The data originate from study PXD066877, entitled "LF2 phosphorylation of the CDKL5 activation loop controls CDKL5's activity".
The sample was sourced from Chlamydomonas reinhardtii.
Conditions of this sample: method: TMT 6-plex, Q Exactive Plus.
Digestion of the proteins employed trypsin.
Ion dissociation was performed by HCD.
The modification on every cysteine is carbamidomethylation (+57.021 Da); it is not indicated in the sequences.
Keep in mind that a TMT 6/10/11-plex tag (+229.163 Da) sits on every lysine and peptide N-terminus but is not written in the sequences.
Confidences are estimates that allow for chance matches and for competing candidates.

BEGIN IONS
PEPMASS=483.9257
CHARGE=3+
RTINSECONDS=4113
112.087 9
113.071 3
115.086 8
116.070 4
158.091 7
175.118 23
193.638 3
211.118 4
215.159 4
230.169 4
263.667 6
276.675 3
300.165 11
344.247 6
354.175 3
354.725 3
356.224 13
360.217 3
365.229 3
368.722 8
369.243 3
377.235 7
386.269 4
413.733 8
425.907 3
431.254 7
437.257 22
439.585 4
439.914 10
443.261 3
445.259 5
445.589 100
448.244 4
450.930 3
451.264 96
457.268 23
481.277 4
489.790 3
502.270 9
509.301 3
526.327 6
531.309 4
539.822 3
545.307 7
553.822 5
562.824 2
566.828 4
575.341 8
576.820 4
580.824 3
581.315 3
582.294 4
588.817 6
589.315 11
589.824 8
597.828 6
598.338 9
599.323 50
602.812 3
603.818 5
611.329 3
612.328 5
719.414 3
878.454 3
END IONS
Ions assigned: 175.118 = y1 +R; 502.270 = y5; 599.323 = y6 +P; 300.165 = y6++; 413.733 = y8++ +AR; 386.269 = b1 +R; 193.638 = b1++; 602.812 = b9++; 158.091 = y1-NH3; 582.294 = y6-NH3; 448.244 = y9-H3PO4++; 526.327 = b3-H3PO4; 263.667 = b3-H3PO4++; 377.235 = b5-H3PO4++; 489.790 = b8-H3PO4++; 553.822 = b9-H3PO4++; 451.264 = parent-H3PO4+++; 354.175 = int(PGAQ); 112.087 = imm R-NH3; 230.169 = intact tag
Putative IDs: {"RAS[Phospho]ARPGAQAR": 0.99}
Mods: phosphorylation on S3
Bonds covered: 6 of 10
Protein match: Deleted in lung and esophageal cancer protein 1 Ig-like domain-containing protein (CHLRE_06g296850v5, A0A2K3DQM4)
Order taken from the database: A2-S3, A4-R5, G7-Q9